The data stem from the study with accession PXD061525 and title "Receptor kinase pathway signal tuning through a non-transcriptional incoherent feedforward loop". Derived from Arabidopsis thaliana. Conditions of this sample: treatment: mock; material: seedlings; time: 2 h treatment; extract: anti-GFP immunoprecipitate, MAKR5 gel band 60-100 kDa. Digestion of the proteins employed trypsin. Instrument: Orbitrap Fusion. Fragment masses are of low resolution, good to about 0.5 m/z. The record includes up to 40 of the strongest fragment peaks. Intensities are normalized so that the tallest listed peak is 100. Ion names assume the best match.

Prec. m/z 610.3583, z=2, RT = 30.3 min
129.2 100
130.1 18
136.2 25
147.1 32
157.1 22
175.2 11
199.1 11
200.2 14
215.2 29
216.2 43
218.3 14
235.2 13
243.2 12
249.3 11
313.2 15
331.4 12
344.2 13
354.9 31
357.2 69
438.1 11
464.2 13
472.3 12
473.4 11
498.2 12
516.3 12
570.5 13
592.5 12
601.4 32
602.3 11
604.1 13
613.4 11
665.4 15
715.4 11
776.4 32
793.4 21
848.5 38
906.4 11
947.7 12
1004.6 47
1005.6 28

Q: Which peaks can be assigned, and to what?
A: 147.1 (y1+ +K); 218.3 (y2+ +A); 331.4 (y3+ +L); 848.5 (y8+); 947.7 (y9+ +V); 1004.6 (y10+ +G); 216.2 (b2+ +SK); 776.4 (b8+); 129.2 (y1-H2O+); 200.2 (y2-H2O+); 313.2 (y3-H2O+); 199.1 (b2-NH3+); 344.2 (a4+ or b7-H2O++); 601.4 (prec-H2O++); 1005.6 (y10+ iso1)

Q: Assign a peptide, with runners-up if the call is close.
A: SKGVTMTALLAK (0.99)